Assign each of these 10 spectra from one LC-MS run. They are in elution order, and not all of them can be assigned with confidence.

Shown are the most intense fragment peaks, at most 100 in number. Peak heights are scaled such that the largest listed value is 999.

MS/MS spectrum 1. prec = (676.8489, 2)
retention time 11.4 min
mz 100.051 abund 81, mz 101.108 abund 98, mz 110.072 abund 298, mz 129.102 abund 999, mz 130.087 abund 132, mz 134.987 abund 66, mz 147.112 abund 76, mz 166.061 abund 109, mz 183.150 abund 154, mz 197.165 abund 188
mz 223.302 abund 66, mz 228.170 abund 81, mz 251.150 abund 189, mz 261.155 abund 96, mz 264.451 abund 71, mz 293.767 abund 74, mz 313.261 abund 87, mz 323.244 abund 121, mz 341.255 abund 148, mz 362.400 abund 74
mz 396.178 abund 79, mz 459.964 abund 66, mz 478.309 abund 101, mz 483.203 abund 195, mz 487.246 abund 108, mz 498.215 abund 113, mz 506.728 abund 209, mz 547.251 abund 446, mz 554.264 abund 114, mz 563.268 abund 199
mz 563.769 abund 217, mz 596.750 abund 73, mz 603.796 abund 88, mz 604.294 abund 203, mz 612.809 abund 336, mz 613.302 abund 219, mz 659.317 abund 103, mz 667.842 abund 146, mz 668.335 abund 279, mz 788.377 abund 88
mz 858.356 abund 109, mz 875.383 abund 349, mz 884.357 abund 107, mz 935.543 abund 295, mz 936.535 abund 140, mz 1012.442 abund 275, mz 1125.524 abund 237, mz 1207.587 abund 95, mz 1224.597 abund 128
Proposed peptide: KVLHSEVYNNK + a sodium ion in place of a proton (+21.982 Da) (site open) [90%]
Peak annotations:
- 129.10: y1-H2O
- 875.38: y7
- 612.81: y10++
- 110.07: imm H
- 668.34: precursor-NH3++
- 1012.44: y8
- 1125.52: y9
- 563.77: y9++ isotope
- 506.73: y8++
- 604.29: y10-NH3++
- 563.27: y9++
- 251.15: internal LH
- 341.26: b3
- 667.84: precursor-H2O++
- 130.09: y1-NH3
- 1224.60: y10
- 323.24: b3-H2O
- 554.26: y9-H2O++
- 498.22: y8-NH3++
- 858.36: y7-NH3
- 478.31: b4
- 101.11: a1
- 261.16: y2
- 1207.59: y10-NH3
- 603.80: b10++
- 313.26: a3
- 228.17: b2
- 147.11: y1

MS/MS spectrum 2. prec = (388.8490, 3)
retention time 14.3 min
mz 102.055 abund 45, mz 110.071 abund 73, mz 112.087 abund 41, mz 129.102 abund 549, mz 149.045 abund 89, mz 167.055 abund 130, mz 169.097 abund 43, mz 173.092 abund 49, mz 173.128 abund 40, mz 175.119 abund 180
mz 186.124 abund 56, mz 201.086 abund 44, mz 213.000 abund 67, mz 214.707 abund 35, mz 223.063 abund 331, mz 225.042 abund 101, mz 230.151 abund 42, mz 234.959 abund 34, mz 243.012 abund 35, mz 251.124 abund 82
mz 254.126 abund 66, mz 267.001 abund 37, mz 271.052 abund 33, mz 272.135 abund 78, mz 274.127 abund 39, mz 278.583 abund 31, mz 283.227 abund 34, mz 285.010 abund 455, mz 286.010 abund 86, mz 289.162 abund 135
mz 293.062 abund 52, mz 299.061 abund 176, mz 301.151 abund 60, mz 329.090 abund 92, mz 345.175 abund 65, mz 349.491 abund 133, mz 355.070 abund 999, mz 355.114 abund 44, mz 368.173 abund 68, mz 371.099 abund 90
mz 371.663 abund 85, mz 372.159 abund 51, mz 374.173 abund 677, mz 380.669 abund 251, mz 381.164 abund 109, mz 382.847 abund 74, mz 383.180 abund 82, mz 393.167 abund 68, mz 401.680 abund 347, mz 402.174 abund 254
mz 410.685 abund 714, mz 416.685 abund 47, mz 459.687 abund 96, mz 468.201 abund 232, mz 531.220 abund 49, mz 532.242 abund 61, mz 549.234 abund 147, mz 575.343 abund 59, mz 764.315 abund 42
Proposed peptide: TKDPAIPDNR, carrying a calcium ion in place of two protons (+37.947 Da) at an undetermined site [90%]
Peak annotations:
- 410.69: y7++
- 401.68: y7-H2O++
- 402.17: y7-NH3++
- 468.20: y8++
- 175.12: y1
- 289.16: y2
- 459.69: y8-NH3++
- 383.18: precursor-NH3+++
- 272.14: y2-NH3
- 382.85: precursor-H2O+++
- 345.18: b3
- 532.24: y9++
- 173.09: b3++
- 230.15: b2
- 112.09: imm R-NH3
- 274.13: y7+++

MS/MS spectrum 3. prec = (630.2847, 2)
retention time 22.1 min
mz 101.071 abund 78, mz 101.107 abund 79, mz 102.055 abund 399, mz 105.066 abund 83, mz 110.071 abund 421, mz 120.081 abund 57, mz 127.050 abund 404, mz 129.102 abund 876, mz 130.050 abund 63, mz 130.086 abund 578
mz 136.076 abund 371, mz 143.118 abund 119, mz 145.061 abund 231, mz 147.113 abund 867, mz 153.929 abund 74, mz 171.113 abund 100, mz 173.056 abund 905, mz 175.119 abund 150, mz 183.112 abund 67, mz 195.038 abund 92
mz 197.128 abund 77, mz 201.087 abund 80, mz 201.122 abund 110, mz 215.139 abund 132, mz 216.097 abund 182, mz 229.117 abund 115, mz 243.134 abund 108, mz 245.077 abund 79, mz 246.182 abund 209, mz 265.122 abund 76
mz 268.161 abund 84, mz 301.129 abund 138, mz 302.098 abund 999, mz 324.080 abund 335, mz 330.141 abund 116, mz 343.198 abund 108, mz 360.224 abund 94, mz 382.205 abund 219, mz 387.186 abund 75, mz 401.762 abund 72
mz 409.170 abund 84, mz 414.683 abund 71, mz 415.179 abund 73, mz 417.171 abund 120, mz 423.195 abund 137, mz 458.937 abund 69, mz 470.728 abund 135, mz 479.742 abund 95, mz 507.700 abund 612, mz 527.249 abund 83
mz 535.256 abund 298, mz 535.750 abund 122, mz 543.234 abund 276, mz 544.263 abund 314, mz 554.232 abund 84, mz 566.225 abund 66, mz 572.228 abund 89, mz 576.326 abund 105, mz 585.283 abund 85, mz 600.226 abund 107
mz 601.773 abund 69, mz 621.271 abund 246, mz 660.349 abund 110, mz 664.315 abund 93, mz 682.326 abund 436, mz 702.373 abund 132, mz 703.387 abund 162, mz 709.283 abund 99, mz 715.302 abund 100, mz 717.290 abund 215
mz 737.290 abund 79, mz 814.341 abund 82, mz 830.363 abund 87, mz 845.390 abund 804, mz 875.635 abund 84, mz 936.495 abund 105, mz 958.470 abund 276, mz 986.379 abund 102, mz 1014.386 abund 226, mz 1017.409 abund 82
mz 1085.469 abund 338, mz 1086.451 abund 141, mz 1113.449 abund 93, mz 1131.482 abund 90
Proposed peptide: no confident match

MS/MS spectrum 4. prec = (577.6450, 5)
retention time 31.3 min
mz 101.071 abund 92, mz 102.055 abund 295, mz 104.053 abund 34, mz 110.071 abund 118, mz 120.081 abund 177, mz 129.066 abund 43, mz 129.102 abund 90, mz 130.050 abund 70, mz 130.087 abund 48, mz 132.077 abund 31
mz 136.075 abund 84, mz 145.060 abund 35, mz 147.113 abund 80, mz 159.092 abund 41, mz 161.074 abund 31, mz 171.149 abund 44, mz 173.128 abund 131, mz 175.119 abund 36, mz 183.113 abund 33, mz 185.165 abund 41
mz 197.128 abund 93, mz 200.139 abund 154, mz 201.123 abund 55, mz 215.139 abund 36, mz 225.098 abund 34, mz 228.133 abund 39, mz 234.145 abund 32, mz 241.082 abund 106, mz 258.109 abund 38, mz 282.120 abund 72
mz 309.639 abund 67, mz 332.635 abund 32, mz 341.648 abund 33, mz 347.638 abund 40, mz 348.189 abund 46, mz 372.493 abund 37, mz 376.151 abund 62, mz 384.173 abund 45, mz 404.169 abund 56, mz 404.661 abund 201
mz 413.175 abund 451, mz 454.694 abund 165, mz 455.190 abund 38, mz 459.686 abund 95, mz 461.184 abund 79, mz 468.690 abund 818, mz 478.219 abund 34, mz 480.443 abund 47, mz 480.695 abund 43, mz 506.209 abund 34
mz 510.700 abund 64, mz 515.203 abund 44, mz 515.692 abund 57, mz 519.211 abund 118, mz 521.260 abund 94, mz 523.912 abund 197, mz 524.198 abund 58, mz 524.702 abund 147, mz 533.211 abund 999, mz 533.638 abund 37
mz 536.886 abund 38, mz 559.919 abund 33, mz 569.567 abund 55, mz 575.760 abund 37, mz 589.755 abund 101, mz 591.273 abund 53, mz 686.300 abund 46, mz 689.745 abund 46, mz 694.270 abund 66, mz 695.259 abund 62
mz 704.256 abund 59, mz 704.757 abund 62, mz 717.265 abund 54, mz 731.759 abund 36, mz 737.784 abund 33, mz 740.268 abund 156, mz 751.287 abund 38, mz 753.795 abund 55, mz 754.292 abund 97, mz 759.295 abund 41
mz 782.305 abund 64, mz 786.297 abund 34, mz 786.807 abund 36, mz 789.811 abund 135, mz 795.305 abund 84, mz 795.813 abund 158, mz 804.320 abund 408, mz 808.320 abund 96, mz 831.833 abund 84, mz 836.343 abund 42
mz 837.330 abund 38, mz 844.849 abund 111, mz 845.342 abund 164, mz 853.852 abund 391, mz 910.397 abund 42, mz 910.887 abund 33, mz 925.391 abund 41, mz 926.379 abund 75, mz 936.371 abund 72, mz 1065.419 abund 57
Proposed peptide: GSHSHGMGGQEIVTVNC(+57.02)EVFENENSK + a calcium ion in place of two protons (+37.947 Da) (site open) [90%]
Peak annotations:
- 533.21: b11++
- 468.69: b10++
- 804.32: y13++
- 853.85: y14++
- 102.06: imm E
- 404.66: b9++
- 120.08: imm F
- 845.34: y14-NH3++
- 795.81: y13-NH3++
- 524.70: b11-NH3++
- 173.13: internal VT-CO
- 110.07: imm H
- 844.85: y14-H2O++
- 589.76: b12++
- 754.29: y12++ isotope
- 808.32: b9
- 459.69: b10-H2O++
- 101.07: imm Q
- 129.10: y1-H2O
- 795.31: y13-H2O++
- 147.11: y1
- 282.12: b3
- 936.37: b10
- 694.27: b7
- 704.76: y11++ isotope
- 376.15: b8++
- 695.26: y11-H2O++
- 704.26: y11++
- 1065.42: b11
- 753.80: y12++
- 201.12: internal VT
- 591.27: y5
- 130.09: y1-NH3
- 348.19: y3
- 910.40: y15++
- 347.64: b7++
- 258.11: internal QE
- 751.29: b8
- 145.06: b2
- 478.22: a5
- 104.05: imm M
- 225.10: internal SH
- 506.21: b5
- 183.11: internal VT-H2O
- 234.15: y2

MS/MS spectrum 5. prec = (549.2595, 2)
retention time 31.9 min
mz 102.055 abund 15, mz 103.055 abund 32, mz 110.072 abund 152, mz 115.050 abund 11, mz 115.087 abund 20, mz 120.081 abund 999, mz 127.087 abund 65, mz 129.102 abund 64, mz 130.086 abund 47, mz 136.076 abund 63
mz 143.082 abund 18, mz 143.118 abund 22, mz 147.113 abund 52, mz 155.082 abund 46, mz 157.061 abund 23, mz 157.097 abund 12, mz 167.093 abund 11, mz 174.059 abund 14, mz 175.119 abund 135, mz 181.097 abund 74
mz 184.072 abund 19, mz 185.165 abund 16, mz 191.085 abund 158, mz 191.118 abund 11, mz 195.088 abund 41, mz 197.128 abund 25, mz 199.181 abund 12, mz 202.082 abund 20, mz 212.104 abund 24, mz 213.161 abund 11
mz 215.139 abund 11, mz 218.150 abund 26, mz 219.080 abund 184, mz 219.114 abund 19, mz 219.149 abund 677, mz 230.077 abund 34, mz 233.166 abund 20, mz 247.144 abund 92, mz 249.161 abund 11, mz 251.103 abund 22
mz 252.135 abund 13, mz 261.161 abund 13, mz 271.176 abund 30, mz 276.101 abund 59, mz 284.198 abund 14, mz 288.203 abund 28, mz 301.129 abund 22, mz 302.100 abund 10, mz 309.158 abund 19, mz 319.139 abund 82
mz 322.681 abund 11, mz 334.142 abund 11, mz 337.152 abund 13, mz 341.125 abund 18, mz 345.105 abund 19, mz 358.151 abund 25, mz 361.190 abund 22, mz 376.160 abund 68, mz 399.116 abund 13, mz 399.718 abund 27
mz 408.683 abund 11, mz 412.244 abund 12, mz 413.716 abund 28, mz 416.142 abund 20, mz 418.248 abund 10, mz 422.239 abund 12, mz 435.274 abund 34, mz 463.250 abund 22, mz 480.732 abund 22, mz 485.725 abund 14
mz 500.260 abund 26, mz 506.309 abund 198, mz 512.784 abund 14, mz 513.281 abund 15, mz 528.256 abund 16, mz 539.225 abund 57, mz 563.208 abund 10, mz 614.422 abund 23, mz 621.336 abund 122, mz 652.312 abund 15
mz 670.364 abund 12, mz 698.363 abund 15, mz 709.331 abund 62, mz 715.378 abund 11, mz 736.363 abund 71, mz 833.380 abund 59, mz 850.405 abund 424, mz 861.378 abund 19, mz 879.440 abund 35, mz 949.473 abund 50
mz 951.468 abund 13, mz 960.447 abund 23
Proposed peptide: M(+15.99)AGLGLYGHY [90%]
Elemental formula: C50H72N12O14S
Explained intensity: 20%
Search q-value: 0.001
Residues whose order the peaks leave open: M1-A2, H9-Y10
Peak annotations:
- 219.08: b2
- 191.09: a2
- 110.07: imm H
- 319.14: y2
- 376.16: y3
- 136.08: imm Y
- 709.33: y6
- 276.10: b3
- 539.23: y4
- 155.08: b2-CH4SO
- 879.44: y8
- 358.15: y3-H2O
- 212.10: b3-CH4SO
- 301.13: y2-H2O
- 652.31: y5
- 715.38: b8-CH4SO

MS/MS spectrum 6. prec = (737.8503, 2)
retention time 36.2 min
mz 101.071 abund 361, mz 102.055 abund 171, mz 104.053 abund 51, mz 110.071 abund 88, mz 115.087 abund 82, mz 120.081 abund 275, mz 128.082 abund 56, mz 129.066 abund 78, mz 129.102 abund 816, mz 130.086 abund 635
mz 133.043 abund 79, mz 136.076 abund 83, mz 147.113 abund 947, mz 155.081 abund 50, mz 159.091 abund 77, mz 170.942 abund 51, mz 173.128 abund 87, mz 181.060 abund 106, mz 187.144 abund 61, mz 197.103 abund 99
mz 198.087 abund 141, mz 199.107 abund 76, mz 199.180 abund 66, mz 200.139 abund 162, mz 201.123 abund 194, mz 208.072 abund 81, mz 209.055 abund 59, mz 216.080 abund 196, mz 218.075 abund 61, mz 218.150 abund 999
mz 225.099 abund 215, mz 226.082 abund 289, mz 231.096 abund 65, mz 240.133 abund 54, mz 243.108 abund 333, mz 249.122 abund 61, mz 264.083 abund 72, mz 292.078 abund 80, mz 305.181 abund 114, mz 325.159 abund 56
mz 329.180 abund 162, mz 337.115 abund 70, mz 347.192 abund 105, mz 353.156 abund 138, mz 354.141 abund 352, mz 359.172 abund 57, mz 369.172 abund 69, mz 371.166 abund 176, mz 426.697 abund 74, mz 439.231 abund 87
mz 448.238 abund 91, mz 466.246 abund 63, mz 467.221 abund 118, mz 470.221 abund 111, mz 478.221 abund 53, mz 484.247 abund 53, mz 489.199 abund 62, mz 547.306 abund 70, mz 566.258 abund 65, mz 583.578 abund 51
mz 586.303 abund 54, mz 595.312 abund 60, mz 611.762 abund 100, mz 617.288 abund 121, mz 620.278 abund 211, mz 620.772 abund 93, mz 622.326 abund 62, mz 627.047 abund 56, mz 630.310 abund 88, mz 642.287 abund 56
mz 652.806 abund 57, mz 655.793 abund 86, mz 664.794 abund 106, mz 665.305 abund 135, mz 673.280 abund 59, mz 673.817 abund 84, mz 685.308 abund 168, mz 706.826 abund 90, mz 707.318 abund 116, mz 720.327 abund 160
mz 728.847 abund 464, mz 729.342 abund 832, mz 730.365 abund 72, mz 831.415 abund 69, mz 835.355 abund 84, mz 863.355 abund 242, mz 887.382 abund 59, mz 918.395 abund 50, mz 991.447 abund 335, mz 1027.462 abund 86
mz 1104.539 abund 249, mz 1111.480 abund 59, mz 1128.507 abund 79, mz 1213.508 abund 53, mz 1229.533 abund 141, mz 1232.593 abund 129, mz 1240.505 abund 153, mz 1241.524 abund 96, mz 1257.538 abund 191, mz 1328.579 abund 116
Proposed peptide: KNENPIEKHEAK plus a calcium ion in place of two protons (+37.947 Da), site not determined [15%] / KNENPIEKHAEK with a calcium ion in place of two protons (+37.947 Da) (unlocalised) [10%]
The order of two neighbouring residues is in doubt.
Peak annotations, taking the likeliest candidate:
- 218.15: y2
- 147.11: y1
- 729.34: precursor-NH3++
- 129.10: y1-H2O
- 130.09: y1-NH3
- 728.85: precursor-H2O++
- 991.45: b8
- 863.36: b7
- 620.28: b10-H2O++
- 201.12: y2-NH3
- 1257.54: b10
- 102.06: imm E
- 200.14: y2-H2O
- 329.18: y3-H2O
- 1240.51: b10-NH3
- 467.22: y4-NH3
- 1328.58: b11
- 664.79: b11++
- 347.19: y3
- 620.77: b10-NH3++
- 110.07: imm H
- 655.79: b11-H2O++
- 835.36: a7
- 1128.51: b9
- 466.25: y4-H2O
- 595.31: y5-NH3
- 1111.48: b9-NH3
- 484.25: y4

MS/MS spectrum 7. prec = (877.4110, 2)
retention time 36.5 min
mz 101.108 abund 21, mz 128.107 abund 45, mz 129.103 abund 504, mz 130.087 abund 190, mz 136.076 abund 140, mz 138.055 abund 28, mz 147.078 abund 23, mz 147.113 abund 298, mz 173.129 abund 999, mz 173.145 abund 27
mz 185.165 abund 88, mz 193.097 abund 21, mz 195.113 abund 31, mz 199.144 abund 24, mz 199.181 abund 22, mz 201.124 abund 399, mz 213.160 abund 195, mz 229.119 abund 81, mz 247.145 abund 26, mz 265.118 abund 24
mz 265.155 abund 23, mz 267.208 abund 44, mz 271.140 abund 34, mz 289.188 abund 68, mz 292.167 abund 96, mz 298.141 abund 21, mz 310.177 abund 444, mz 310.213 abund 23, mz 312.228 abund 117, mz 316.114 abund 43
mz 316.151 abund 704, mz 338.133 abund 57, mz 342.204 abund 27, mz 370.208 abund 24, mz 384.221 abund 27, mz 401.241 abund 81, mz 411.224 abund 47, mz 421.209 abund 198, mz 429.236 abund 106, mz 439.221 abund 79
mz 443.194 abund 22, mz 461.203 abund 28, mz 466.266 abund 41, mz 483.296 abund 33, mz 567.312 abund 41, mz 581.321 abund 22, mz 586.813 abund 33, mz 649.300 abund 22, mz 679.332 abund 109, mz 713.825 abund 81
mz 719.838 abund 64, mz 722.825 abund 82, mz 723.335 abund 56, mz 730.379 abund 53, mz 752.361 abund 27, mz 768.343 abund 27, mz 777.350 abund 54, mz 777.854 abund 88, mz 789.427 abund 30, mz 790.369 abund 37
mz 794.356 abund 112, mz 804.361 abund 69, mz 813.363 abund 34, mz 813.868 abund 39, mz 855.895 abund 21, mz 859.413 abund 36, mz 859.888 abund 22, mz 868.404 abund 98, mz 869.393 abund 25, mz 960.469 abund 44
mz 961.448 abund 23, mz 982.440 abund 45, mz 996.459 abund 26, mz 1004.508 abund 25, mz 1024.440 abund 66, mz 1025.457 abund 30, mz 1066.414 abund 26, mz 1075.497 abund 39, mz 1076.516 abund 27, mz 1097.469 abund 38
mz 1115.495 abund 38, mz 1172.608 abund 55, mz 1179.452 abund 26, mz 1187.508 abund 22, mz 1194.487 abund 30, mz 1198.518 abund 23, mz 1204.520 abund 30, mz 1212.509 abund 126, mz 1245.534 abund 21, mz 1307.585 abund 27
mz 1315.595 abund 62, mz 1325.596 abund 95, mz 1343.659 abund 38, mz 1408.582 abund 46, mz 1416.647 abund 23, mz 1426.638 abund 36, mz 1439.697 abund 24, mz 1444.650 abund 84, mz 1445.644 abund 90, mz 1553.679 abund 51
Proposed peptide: SIDLLDDTEYKEYK with a sodium ion in place of a proton (+21.982 Da); the site is not settled [90%]
Peak annotations:
- 173.13: a2
- 316.15: b3
- 129.10: y1-H2O
- 310.18: y2
- 201.12: b2
- 147.11: y1
- 421.21: y3-H2O
- 130.09: y1-NH3
- 136.08: imm Y
- 1212.51: y9
- 794.36: b7
- 679.33: b6
- 429.24: b4
- 868.40: precursor-H2O++
- 292.17: y2-H2O
- 1325.60: y10
- 1445.64: b12 isotope
- 777.85: y12++ isotope
- 1444.65: b12
- 722.83: b12++
- 713.83: b12-H2O++
- 401.24: a4
- 229.12: internal ID
- 439.22: y3
- 804.36: b13++
- 1024.44: b9
- 719.84: y11++
- 1315.60: b11
- 777.35: y12++
- 730.38: y5
- 411.22: b4-H2O
- 960.47: y7
- 567.31: y4
- 1075.50: y8
- 859.41: y6
- 1426.64: b12-H2O
- 1194.49: y9-H2O
- 342.20: internal IDL
- 1307.59: y10-H2O
- 768.34: y12-H2O++
- 996.46: a9
- 1416.65: a12
- 649.30: b11-H2O++
- 1187.51: b10
- 101.11: imm K
- 298.14: b3-H2O

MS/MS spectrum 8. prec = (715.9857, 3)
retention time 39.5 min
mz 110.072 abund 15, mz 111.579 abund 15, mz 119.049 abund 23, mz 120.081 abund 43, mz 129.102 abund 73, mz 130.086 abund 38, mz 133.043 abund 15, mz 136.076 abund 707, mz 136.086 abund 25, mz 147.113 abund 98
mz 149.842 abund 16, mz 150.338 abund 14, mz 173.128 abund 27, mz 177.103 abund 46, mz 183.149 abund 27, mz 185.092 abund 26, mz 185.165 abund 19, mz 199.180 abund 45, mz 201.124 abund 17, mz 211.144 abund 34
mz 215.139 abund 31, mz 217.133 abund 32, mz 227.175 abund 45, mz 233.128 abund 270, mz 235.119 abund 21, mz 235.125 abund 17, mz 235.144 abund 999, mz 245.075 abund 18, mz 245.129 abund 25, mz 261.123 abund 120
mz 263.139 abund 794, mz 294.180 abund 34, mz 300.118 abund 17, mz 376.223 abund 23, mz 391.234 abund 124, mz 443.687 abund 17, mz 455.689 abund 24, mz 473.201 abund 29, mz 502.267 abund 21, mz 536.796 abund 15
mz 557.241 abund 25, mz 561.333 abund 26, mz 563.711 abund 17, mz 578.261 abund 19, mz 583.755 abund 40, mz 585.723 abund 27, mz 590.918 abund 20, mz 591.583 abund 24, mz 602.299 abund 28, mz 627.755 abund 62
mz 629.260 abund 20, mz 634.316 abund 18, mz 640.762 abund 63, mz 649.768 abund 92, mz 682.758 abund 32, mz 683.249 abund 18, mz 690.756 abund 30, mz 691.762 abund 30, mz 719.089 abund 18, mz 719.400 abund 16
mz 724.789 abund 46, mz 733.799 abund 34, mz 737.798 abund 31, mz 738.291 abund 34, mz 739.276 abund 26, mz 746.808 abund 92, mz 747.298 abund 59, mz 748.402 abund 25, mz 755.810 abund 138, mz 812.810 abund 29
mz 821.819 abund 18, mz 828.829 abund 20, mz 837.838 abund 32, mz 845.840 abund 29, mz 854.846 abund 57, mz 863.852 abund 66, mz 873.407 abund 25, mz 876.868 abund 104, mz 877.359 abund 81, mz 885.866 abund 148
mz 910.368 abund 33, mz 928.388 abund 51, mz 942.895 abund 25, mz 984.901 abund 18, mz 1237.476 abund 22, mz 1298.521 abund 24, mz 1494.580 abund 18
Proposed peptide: YVIPYPDGPTDQQNEPFK with a calcium ion in place of two protons (+37.947 Da); the site is not settled [40%]
Peak annotations:
- 235.14: a2
- 263.14: b2
- 136.08: imm Y
- 233.13: internal PY-CO
- 885.87: y15++
- 755.81: y13++
- 391.23: y3
- 261.12: internal PY
- 876.87: y15-H2O++
- 147.11: y1
- 649.77: y11++
- 746.81: y13-H2O++
- 877.36: y15-NH3++
- 129.10: y1-H2O
- 640.76: y11-H2O++
- 747.30: y13-NH3++
- 928.39: y7
- 120.08: imm F
- 130.09: y1-NH3
- 294.18: y2
- 211.14: internal IP
- 910.37: y7-H2O
- 473.20: internal PYPD
- 183.15: internal IP-CO
- 245.13: b2-H2O
- 455.69: y7-H2O++
- 1298.52: y11
- 376.22: b3
- 828.83: y14-NH3++
- 590.92: y15+++

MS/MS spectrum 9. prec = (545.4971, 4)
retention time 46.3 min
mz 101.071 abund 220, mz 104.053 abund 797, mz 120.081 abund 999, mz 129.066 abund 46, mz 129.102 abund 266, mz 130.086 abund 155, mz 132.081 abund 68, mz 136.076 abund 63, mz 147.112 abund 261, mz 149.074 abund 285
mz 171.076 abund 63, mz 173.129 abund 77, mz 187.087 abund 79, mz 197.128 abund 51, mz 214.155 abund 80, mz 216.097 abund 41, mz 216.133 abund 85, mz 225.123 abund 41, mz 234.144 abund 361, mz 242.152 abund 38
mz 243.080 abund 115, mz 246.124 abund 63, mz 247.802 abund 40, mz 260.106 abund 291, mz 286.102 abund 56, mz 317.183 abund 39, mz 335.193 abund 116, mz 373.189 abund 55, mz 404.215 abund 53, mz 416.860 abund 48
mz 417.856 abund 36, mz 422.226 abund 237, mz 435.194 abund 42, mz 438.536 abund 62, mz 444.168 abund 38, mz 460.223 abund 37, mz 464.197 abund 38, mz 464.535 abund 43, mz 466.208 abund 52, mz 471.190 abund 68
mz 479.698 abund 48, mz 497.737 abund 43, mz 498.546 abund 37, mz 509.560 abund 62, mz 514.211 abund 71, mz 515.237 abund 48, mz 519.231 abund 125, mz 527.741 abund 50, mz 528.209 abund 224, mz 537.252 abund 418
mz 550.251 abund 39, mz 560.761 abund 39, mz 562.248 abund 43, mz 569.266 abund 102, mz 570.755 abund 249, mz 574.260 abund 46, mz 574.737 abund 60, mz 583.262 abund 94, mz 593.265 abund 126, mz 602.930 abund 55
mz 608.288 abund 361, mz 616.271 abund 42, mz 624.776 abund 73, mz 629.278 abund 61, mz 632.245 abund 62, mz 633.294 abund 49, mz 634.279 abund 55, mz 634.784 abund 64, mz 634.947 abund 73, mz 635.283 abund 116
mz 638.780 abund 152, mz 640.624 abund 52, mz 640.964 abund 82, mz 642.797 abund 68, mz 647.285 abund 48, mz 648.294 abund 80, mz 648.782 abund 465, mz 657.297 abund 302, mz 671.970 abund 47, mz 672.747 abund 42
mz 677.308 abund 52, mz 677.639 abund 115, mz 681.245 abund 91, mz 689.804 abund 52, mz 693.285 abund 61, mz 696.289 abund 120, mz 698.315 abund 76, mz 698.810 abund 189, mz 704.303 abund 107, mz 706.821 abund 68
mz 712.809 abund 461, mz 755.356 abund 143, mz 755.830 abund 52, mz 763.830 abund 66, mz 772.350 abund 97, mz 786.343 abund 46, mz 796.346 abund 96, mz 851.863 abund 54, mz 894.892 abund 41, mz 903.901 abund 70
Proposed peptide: MQLSQSLDNLQQFADSTSK + a calcium ion in place of two protons (+37.947 Da) (site open) [90%]
Peak annotations:
- 120.08: imm F
- 104.05: imm M
- 537.25: y5
- 608.29: y6
- 234.14: y2
- 657.30: b6-H2O
- 260.11: b2
- 129.10: y1-H2O
- 147.11: y1
- 422.23: y4
- 101.07: imm Q
- 130.09: y1-NH3
- 755.36: y7
- 696.29: y12++
- 335.19: y3
- 243.08: b2-NH3
- 796.35: y14++
- 216.13: y2-H2O
- 214.16: internal QL-CO
- 903.90: y16++
- 373.19: b3
- 851.86: y15-NH3++
- 404.22: y4-H2O
- 216.10: internal SQ
- 894.89: y16-H2O++
- 317.18: y3-H2O
- 242.15: internal QL
- 460.22: b4

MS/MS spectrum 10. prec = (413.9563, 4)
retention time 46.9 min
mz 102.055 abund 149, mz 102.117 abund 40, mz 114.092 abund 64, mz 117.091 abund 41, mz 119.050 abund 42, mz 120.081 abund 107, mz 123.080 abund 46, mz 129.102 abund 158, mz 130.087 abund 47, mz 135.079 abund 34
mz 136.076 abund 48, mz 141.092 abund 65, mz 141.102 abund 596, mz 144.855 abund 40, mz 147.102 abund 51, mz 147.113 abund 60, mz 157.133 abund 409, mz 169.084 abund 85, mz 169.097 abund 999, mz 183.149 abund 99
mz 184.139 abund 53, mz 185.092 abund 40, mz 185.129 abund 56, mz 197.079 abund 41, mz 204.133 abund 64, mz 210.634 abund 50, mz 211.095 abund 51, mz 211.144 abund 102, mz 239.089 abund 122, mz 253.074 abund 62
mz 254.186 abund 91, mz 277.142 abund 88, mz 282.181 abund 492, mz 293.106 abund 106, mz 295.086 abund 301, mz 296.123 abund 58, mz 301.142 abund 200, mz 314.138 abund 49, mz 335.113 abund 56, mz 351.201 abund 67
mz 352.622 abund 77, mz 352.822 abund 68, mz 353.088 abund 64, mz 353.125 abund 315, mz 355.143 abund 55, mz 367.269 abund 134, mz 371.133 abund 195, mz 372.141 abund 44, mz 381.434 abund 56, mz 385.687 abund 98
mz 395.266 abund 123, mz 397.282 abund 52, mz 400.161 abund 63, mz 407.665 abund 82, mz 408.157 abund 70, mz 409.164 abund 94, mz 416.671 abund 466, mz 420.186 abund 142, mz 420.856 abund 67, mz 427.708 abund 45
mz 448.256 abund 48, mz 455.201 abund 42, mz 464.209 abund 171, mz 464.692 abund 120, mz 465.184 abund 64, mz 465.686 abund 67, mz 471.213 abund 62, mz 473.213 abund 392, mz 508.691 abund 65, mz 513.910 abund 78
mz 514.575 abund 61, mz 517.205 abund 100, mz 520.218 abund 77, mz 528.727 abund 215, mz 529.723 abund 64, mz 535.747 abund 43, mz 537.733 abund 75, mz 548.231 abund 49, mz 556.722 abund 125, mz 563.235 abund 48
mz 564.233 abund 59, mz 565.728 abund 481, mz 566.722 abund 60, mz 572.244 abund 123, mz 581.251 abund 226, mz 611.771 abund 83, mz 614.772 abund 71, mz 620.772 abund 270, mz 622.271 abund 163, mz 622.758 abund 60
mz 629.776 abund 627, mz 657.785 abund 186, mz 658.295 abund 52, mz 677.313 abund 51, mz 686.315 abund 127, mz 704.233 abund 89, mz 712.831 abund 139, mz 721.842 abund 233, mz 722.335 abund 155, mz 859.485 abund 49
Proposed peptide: unknown

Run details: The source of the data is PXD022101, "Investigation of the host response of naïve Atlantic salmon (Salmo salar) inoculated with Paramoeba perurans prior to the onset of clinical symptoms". Sampled organism(s): Salmo salar. Naive Atlantic salmon were challenged with the amoeba Paramoeba perurans, the cause of amoebic gill disease, and gill and serum were sampled from unchallenged controls and at 2, 3, 4, 7, 9, 11 and 14 days post-inoculation (four fish per timepoint). Label-free proteomics compared each timepoint with naive controls to characterise the early host immune response. This deposit holds serum runs only. Recorded for this sample: material: blood serum. The protease used was trypsin. How were the spectra acquired? On Q Exactive, using HCD.